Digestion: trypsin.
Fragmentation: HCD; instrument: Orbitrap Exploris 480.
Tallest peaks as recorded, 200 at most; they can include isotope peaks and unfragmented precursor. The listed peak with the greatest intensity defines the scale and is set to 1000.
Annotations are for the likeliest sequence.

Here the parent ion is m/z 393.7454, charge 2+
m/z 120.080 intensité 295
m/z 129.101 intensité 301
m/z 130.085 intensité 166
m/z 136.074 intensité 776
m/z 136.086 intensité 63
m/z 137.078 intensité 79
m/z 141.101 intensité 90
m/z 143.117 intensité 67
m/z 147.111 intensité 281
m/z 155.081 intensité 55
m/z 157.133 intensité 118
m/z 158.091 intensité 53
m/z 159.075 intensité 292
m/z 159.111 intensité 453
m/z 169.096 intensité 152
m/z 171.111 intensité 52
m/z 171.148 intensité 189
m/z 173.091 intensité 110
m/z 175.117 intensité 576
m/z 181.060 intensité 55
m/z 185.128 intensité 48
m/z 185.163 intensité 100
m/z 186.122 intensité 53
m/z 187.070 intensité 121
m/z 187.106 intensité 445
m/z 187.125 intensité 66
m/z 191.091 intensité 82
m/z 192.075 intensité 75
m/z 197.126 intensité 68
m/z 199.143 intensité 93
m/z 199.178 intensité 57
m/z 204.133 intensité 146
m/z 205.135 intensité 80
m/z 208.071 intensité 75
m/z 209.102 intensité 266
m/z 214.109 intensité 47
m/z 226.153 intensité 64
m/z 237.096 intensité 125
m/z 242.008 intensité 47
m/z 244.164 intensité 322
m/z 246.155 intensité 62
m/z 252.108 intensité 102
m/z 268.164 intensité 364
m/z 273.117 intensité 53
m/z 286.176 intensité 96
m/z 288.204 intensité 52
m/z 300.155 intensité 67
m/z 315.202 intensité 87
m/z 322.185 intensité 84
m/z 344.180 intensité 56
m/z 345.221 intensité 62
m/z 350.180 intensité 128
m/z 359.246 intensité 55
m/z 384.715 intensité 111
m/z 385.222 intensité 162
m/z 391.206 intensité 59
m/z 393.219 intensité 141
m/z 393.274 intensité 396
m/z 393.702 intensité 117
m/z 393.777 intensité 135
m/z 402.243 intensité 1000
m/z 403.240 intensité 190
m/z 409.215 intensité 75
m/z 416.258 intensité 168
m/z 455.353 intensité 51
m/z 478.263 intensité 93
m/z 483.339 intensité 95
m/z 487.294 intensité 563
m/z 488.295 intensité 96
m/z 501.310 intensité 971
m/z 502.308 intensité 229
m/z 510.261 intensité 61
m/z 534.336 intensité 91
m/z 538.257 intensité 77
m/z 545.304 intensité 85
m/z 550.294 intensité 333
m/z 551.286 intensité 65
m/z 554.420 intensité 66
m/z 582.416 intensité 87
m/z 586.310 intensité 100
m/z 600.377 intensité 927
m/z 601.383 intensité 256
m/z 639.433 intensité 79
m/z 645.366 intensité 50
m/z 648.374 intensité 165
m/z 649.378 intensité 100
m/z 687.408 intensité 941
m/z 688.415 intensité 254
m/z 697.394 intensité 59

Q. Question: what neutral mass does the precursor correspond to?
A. 785.476 Da, where the mass equals 2 times (m/z − 1.00728).

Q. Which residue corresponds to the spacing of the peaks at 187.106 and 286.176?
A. gap=99.070; residue=valine (V); residue mass=99.068

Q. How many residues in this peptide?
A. Peptide length = 8 residues.

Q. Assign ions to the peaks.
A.
y1	175.12
y2	246.16
y3	345.22
y4	402.24
y5	501.31
y6	600.38
y7	687.41
b2	187.11
b3	286.18
y1-17	158.09
b2-18	169.10
b3-18	268.16
a2	159.11
int(VA-28)	143.12
int(VA)	171.11
int(VV-28)	171.15
int(VV)	199.14
y6 M+1	601.38
y7 M+1	688.42

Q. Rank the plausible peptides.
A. VSVVGVAR
Confidence in the match: confident, 99%
Other contenders: nothing close

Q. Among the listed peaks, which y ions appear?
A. y1, y2, y3, y4, y5, y6 and y7.

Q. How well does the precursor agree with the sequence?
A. The calculated m/z equals 393.7452; accordingly, the error equals +0.4 ppm.